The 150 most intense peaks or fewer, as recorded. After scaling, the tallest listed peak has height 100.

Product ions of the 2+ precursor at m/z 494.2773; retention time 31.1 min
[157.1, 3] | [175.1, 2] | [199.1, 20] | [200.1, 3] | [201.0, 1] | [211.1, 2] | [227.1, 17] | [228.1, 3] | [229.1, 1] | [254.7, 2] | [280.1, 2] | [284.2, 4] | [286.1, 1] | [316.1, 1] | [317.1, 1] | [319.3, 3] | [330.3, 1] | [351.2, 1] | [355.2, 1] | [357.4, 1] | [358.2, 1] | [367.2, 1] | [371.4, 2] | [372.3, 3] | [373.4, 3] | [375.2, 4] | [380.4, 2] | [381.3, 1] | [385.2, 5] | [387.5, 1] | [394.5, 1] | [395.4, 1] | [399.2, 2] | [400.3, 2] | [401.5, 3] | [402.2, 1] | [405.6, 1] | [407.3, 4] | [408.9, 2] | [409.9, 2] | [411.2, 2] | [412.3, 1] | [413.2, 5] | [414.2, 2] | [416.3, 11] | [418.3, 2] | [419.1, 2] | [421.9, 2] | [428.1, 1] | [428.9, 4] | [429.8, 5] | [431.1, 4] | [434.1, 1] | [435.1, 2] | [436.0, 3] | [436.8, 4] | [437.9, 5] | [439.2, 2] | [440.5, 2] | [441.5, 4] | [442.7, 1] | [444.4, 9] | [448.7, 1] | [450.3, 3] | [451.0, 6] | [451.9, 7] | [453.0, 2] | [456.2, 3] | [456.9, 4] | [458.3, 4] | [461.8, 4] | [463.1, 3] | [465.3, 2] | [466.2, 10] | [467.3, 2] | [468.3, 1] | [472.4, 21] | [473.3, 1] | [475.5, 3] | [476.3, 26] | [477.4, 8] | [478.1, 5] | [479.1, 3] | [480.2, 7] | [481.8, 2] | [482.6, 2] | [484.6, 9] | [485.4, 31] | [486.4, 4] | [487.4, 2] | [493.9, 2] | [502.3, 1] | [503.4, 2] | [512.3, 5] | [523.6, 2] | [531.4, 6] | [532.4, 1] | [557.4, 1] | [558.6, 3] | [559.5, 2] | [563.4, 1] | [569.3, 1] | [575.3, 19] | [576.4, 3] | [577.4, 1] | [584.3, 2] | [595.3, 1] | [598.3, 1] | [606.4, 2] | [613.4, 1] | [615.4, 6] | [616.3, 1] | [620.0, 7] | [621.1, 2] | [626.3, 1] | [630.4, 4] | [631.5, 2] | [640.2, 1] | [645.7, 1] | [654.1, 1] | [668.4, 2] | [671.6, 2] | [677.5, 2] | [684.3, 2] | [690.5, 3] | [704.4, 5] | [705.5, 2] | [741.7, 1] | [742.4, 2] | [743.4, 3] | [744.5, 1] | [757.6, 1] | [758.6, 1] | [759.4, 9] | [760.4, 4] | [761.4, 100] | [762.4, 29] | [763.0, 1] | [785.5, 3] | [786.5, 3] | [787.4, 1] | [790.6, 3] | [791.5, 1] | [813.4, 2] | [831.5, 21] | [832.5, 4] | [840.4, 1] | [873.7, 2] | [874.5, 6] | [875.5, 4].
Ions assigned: 375.2 y3, 476.3 y4, 575.3 y5, 704.4 y6, 761.4 y7, 874.5 y8, 227.1 b2, 284.2 b3, 413.2 b4, 512.3 b5, 157.1 y1-H2O, 458.3 y4-H2O, 743.4 y7-H2O, 199.1 a2, 485.4 precursor-H2O²⁺, 414.2 b4 13C, 477.4 y4 13C, 576.4 y5 13C, 705.5 y6 13C, 744.5 y7-H2O 13C, 762.4 y7 13C, 875.5 y8 13C
Best candidate: ILGEVTAER
Confidence in the match: high, 99%
Mods: none | Chemical formula: C42H74N12O15 | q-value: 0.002 | Observed mass: 986.540 Da

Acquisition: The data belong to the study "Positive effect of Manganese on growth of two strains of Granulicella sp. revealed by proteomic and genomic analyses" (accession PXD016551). The sample was sourced from Granulicella sp. The study tests how manganese, the trace element that best enhanced growth, changes the cytosolic proteome of two Acidobacteria strains (Granulicella sp. 5B5 and WH15) isolated from decaying wood. Cultures grown in PSYL5 medium with MnCl2 or without trace elements were harvested at day 4 in triplicate, and protein lanes were cut into gel slices for LC-MS/MS. Sample details: strain: WH15; genome: CP042596; material: cells (cytosolic protein extract); time: day 4 of growth; medium: PSYL5 medium. The peptides result from digestion with trypsin. Recorded with CID fragmentation (instrument: LTQ Orbitrap Velos). The fragment scans are low resolution (about ±0.5 m/z).